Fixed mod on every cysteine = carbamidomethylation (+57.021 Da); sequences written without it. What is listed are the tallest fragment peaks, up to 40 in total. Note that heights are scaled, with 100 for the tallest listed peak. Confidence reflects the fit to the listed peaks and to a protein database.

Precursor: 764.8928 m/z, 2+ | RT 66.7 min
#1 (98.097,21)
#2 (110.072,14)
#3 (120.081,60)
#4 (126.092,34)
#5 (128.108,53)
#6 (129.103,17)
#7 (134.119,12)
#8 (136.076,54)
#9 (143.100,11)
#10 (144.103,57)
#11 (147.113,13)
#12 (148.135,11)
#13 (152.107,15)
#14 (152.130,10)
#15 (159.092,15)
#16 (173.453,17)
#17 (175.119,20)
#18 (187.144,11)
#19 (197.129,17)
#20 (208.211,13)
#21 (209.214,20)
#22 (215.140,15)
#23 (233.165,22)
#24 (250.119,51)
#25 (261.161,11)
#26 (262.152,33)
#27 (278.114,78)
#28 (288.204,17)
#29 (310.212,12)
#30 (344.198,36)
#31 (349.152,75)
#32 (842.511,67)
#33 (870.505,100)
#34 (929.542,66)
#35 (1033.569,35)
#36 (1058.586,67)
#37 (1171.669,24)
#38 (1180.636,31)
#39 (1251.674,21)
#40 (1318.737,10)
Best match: NYAFYPIVIADSR
Assignment confidence: 99%
Theoretical neutral mass: 1527.7722 Da; Matched intensity: 45%; Bonds covered: 6 of 12; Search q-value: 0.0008; Observed mass: 1527.771 Da
Assignments: 175.119 -> y1, 262.152 -> y2, 870.505 -> y8, 1033.569 -> y9, 1180.636 -> y10, 1251.674 -> y11, 278.114 -> b2, 349.152 -> b3, 250.119 -> a2, 310.212 -> int(PIV), 120.081 -> imm(F), 136.076 -> imm(Y)

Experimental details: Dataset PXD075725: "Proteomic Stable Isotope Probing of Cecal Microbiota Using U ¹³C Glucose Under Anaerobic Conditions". Sample details: organism: mouse cecal microbiota; treatment: 100% U-13C glucose labelling; medium: deoxygenated M9 medium with 0.3 g/L sodium thioglycolate; setting: anaerobic incubation. Digested with trypsin. Fragmentation was carried out by HCD, with Orbitrap Fusion Lumos as the instrument.